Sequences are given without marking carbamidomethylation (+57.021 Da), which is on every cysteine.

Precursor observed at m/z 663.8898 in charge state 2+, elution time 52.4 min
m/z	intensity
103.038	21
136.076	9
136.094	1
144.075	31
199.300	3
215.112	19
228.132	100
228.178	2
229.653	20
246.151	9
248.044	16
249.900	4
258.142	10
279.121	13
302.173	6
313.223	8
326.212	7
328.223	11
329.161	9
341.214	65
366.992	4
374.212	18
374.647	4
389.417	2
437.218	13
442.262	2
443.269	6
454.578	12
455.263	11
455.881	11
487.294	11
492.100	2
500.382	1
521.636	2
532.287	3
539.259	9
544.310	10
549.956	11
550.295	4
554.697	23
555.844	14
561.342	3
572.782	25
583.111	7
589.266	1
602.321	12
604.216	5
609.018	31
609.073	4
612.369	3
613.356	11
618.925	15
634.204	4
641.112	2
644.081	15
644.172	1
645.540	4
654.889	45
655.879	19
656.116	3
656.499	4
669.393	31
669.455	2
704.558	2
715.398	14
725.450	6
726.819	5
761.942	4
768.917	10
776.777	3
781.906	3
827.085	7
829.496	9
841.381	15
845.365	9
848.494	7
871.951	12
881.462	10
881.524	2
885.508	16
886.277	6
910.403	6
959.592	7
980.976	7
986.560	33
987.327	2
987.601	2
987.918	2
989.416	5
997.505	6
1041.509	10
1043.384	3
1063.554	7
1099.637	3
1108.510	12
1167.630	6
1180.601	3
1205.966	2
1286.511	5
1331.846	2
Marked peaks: 228.132 b2, 246.151 y2, 313.223 a3, 328.223 internal LLT, 341.214 b3, 374.212 y3, 442.262 b4, 487.294 y4, 602.321 y5, 612.369 b6, 715.398 y6, 725.450 b7, 885.508 y8, 986.560 y9, 1099.637 y10
Proposed sequence: [Carbamyl]-ALLTGLLDLQAR
Confidence in the match: fairly confident, 85%
Also possible: another sequence or form (doubtful, 15%)
PTMs: carbamylation on the N-terminus
Chemical formula: C58H103N17O18
Theoretical neutral mass: 1325.7667 Da
Precursor mass error: -1.2 ppm
Intensity explained: 30%
Cleavages seen: 8 of 11
Source protein: 4-aminobutyrate aminotransferase, mitochondrial (ABAT, P80404)
Residues: 414-425
Species: Homo sapiens
Order taken from the database: A1-L2, G5-L6, A11-R12

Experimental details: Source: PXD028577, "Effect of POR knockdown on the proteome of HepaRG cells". Species: Homo sapiens. Sample details: strain: HepaRG; material: differentiated HepaRG cells. Enzyme used for proteolysis: trypsin. The data come from 6550 iFunnel Q-TOF LC/MS.